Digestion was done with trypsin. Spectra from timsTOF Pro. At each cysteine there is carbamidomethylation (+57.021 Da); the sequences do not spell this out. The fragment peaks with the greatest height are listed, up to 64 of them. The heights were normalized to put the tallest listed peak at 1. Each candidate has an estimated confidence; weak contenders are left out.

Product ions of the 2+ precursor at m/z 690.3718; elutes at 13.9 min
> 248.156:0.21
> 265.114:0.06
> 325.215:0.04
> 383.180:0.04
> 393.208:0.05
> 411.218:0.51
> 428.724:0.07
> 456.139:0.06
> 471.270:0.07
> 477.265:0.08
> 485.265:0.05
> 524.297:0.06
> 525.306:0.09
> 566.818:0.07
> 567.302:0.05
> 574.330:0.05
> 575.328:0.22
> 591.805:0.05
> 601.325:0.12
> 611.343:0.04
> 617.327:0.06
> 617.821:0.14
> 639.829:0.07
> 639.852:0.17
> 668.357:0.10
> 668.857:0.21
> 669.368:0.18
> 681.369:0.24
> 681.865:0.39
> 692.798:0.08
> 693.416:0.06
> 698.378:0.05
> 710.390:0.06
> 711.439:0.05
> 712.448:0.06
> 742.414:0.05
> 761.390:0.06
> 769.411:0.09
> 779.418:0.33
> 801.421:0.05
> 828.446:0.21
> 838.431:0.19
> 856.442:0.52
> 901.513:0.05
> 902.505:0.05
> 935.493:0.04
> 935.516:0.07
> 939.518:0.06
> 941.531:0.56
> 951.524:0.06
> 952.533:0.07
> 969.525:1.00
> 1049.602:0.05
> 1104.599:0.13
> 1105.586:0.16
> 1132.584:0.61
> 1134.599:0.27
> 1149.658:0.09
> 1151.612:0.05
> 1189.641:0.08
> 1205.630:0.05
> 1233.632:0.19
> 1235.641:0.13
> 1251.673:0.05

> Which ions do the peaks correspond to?
248.16 → y2
411.22 → y3
524.30 → y4
779.42 → y7
935.52 → y8
1149.66 → y10
575.33 → y10 2+
639.85 → y11 2+
601.33 → b5
698.38 → b6
769.41 → b7
856.44 → b8
428.72 → b8 2+
969.53 → b9
485.27 → b9 2+
1132.58 → b10
1233.63 → b11
617.33 → b11 2+
393.21 → y3-H2O
566.82 → y10-NH3 2+
838.43 → b8-H2O
951.52 → b9-H2O
828.45 → a8
941.53 → a9
1205.63 → a11
681.37 → p-H2O 2+
681.87 → p-NH3 2+
265.11 → int YT
952.53 → b9-H2O 13C

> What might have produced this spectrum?
TETIRPASIYTK (99%)

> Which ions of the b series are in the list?
b5, b6, b7, b8, b9, b10 and b11.

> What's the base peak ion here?
Identity of m/z 969.525: b9 - the first 9 residues (TETIRPASI), charge 1+.

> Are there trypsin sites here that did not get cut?
Zero missed sites.